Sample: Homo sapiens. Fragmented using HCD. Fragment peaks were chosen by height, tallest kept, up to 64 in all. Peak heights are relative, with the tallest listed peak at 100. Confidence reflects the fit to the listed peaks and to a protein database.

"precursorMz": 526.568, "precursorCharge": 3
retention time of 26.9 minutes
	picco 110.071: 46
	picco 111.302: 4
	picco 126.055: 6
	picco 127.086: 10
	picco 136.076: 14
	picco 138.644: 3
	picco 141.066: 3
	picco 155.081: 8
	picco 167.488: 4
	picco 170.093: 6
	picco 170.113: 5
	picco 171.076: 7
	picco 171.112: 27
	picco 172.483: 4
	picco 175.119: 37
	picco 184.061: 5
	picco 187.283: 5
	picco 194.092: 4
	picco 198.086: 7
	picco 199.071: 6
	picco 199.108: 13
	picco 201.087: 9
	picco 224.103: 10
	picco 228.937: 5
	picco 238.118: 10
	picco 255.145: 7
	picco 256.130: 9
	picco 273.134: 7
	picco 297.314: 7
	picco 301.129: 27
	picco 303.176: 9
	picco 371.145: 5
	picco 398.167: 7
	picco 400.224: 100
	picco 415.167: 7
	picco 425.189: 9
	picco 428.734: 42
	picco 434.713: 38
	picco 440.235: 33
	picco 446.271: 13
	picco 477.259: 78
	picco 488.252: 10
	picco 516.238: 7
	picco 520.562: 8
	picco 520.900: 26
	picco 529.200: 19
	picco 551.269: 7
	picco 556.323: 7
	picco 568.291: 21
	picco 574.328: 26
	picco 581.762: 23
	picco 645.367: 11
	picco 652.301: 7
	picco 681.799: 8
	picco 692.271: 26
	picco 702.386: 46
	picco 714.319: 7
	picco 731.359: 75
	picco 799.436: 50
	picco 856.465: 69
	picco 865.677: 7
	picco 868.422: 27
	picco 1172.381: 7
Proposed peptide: QSAEMYHYQHQR
Conf.: confident, 99%
Formula: C67H96N22O21S | Monoisotopic mass: 1576.6841 Da | Explained intensity: 40% | Backbone bonds with an ion: 9 of 11
Peak identities: 175.119: y1 +R, 303.176: y2 +Q, 440.235: y3 +H, 568.291: y4 +Q, 731.359: y5 +Y, 868.422: y6 +H, 434.713: y6^2, 516.238: y7^2 +Y, 581.762: y8^2 +M, 681.799: y10^2 +AE, 551.269: y4-NH3, 714.319: y5-NH3, 198.086: b2-H2O, 199.071: b2-NH3, 398.167: b4-H2O, 529.200: b5-H2O, 692.271: b6-H2O, 415.167: b7-H2O^2, 520.562: parent-H2O^3, 520.900: parent-NH3^3, 110.071: imm H, 136.076: imm Y